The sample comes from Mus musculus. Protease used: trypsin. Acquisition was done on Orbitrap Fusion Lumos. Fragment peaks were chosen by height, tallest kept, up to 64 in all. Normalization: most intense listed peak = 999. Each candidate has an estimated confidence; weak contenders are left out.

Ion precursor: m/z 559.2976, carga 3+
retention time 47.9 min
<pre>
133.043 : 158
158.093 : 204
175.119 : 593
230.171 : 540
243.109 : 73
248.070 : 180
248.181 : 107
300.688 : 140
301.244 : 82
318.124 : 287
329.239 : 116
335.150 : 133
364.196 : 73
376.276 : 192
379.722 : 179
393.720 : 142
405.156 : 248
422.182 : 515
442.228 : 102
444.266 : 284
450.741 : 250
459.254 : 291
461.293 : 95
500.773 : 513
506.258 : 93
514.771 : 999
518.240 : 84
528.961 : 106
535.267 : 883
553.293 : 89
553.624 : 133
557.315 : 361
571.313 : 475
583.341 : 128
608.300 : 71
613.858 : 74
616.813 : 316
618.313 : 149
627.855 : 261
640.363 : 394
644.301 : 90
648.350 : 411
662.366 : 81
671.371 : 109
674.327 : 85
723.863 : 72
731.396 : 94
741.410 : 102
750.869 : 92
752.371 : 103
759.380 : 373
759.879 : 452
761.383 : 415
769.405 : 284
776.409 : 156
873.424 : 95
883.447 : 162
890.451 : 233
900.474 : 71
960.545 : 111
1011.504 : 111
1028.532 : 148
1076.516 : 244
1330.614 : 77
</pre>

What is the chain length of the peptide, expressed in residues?
Number of residues: 12.

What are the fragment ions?
133.04: imm. C(cam)
158.09: y1-NH3
175.12: y1
230.17: cleaved tag
243.11: internal NQ
248.07: internal SC(+57.02)
300.69: b3²⁺
301.24: a1
318.12: y2-NH3
329.24: b1
335.15: y2
393.72: b5²⁺
405.16: y3-NH3
422.18: y3
442.23: b6-NH3²⁺
444.27: b2
450.74: b6²⁺
506.26: b7-NH3²⁺
514.77: b7²⁺
518.24: y4-NH3
535.27: y4
553.29: precursor-H2O³⁺
553.62: precursor-NH3³⁺
571.31: b8²⁺
583.34: b3-NH3
608.30: y10-NH3²⁺
616.81: y10²⁺
627.86: b9²⁺
640.36: b4-NH3
648.35: y5
662.37: b10-H2O²⁺
671.37: b10²⁺
674.33: y11²⁺
759.38: y6-NH3
769.41: b5-NH3
776.41: y6
873.42: y7-NH3
883.45: b6-NH3
890.45: y7
900.47: b6
1011.50: b7-NH3
1028.53: b7
1076.52: y9
1330.61: y11-NH3

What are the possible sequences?
1. (+229.16)-VDRGENQILSC(+57.02)R (very strong)

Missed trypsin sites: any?
n = 1; after R3.